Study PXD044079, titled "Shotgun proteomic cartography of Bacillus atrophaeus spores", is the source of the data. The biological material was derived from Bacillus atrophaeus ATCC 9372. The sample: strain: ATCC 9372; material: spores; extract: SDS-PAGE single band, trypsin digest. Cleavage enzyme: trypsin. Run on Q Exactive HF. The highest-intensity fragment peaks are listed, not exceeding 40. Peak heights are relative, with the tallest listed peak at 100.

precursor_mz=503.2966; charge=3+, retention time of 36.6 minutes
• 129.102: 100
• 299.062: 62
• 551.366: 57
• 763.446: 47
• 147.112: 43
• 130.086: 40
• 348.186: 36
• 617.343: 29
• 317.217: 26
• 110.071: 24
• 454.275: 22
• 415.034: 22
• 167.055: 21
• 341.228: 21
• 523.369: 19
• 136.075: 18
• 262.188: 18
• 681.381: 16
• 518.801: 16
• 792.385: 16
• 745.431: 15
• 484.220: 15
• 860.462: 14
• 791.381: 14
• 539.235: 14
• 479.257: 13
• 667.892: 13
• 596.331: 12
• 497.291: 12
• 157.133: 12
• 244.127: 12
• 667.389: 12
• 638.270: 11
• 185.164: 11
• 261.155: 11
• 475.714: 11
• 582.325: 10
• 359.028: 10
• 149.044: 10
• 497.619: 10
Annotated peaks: 147.11 = y1 +K; 317.22 = y3 +GL; 454.28 = y4 +H; 617.34 = y5 +Y; 745.43 = y6 +K; 860.46 = y7 +D; 479.26 = y8^2 +P; 341.23 = b3 +ALR; 551.37 = b5 +PL; 763.45 = b7 +PD; 596.33 = b10^2 +KYH; 681.38 = b12^2 +GL; 129.10 = y1-18; 130.09 = y1-17; 518.80 = b9-18^2; 157.13 = a2; 523.37 = a5; 497.29 = p-18^3; 497.62 = p-17^3; 244.13 = internal DK; 110.07 = H immonium; 136.08 = Y immonium
Potential peptides:
- ALRPLPDKYHGLK (confident, 99%)
Modified residues: none
Elemental formula: C70H114N20O17
Precursor error: +0.6 ppm
Share of listed intensity explained: 65%
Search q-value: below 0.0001
Source protein: Lysine--tRNA ligase (lysS, A0ABN3ZEX4)
Protein positions: 145-157
Species: Bacillus atrophaeus
Neutral mass: 1506.868 Da
Order not fixed by the main ion series: A1-R3, P4-L5, G11-L12